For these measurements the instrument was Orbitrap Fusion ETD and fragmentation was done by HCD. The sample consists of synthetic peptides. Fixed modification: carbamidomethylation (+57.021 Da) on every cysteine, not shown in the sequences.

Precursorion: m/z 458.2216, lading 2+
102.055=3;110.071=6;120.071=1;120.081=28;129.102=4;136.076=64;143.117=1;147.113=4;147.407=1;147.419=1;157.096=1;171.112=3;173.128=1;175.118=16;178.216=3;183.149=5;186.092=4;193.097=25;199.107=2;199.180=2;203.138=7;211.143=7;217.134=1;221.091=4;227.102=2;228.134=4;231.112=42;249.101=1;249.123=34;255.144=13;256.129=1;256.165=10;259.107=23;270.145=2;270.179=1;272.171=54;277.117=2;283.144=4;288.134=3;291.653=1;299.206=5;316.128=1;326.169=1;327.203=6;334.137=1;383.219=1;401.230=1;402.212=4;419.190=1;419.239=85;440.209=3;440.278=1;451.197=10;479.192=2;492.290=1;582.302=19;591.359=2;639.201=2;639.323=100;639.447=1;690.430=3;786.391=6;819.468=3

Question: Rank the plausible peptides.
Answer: EFGYFPR
Confidence in the match: 0.99

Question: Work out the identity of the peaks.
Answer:
102.055 → a1
120.081 → immonium F
136.076 → immonium Y
175.118 → y1
193.097 → int. GY-CO
221.091 → int. GY
249.123 → a2
255.144 → y2-NH3
259.107 → b2-H2O
272.171 → y2
277.117 → b2
283.144 → y4-NH3^2
291.653 → y4^2
316.128 → b3-H2O
334.137 → b3
401.230 → y3-H2O
402.212 → y3-NH3
419.239 → y3
479.192 → b4-H2O
582.302 → y4
639.323 → y5
786.391 → y6

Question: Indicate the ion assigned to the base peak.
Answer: m/z 639.323 corresponds to y5, i.e. the last 5 residues (GYFPR), charge 1+.

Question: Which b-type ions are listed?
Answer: b2 and b3.